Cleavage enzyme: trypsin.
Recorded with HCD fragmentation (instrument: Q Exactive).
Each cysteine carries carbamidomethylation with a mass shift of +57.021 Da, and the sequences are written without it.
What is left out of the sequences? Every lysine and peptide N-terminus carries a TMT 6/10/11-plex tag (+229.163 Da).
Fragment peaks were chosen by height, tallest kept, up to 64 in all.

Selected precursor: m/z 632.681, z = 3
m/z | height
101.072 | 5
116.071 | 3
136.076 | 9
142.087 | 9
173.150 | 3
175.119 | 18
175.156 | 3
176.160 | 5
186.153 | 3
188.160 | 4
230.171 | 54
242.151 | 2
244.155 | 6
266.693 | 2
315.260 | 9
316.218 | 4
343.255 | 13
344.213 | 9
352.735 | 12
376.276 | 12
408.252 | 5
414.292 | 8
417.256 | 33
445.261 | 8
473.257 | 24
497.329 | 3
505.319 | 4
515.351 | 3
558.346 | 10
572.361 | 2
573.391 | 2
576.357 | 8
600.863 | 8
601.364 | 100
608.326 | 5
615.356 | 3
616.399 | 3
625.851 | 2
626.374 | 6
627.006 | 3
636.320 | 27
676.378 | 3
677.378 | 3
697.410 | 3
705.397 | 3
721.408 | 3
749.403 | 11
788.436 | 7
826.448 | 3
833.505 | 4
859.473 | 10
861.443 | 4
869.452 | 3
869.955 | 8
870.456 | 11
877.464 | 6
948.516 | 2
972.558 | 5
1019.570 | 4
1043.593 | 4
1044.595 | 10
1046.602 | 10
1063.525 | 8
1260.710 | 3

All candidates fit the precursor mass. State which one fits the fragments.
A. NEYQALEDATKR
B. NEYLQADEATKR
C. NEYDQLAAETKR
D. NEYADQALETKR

Option B, NEYLQADEATKR. Series b and y, matched ions: 9 for A, 13 for B, 10 for C and 7 for D.

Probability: 0.99
Interpreted peaks: 230.171 whole tag | 417.256 y5 2+ | 636.320 b3 | 473.257 b2 | 175.119 y1 | 352.735 y4 2+ | 749.403 b4 | 136.076 immonium Y | 344.213 b1 | 445.261 a2 | 1063.525 b7 | 877.464 b5 | 408.252 y5-H2O 2+ | 101.072 immonium Q | 608.326 a3 | 316.218 a1 | 1019.570 y7 | 833.505 y5 | 616.399 y3-NH3 | 515.351 y2-NH3 | 721.408 a4 | 1260.710 y9 | 627.006 prec-NH3 3+ | 948.516 prec 2+ | 266.693 y2 2+